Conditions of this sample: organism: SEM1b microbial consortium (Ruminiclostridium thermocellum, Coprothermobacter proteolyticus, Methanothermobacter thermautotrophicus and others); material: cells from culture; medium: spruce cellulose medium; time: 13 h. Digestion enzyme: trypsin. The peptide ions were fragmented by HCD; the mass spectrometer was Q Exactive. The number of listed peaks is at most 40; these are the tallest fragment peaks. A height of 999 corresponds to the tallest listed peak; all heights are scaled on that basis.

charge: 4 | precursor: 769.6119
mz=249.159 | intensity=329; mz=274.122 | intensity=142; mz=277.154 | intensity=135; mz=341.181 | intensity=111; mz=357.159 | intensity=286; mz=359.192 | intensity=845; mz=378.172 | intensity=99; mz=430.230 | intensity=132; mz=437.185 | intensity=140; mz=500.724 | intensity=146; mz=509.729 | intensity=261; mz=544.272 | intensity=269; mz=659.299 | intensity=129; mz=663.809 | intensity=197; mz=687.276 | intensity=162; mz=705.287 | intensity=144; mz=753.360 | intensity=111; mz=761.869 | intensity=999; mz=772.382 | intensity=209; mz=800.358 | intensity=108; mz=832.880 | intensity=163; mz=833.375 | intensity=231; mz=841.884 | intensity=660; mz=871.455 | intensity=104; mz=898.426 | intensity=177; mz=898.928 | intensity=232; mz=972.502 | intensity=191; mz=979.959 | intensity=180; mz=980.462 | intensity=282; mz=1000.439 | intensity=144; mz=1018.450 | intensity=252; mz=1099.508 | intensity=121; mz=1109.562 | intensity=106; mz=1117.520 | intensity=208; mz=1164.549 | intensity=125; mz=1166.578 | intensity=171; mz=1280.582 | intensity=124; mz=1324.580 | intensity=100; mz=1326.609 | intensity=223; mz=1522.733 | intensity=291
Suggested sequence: EGKDM[Oxidation]QLEAVYIC[Carbamidomethyl]PVC[Carbamidomethyl]GHTVLDNAPDK
Conf.: confident, 99%
Competing matches: none in contention
Theoretical neutral mass: 3074.4147 Da; Precursor error: +1.2 ppm; Matched intensity: 96%; Bond coverage: 17 of 26; Taxon: Acetivibrio thermocellus; Observed mass: 3074.418 Da; Residues the ladder does not order: E1-Q6, E8-A9, P14-V15, P25-K27
Assignments: 249.16 [internal-YI-CO], 274.12 [internal-IC[Carbamidomethyl]], 277.15 [internal-YI], 341.18 [y3-H2O], 357.16 [internal-C[Carbamidomethyl]PV], 359.19 [y3], 430.23 [y4], 437.19 [internal-YIC[Carbamidomethyl]], 500.72 [b9-H2O++], 509.73 [b9++], 544.27 [y5], 659.30 [y6], 663.81 [y12++], 687.28 [b6-H2O], 705.29 [b6], 753.36 [y20+++], 761.87 [y14++], 772.38 [y7], 800.36 [b7-H2O], 832.88 [y15-H2O++], 833.38 [y15-NH3++], 841.88 [y15++], 871.46 [y8], 898.43 [y16++], 898.93 [y16++ isotope], 972.50 [y9], 979.96 [y17++], 980.46 [y17++ isotope], 1000.44 [b9-H2O], 1018.45 [b9], 1099.51 [b10-H2O], 1109.56 [y10], 1117.52 [b10], 1166.58 [y11], 1280.58 [b11], 1326.61 [y12], 1522.73 [y14]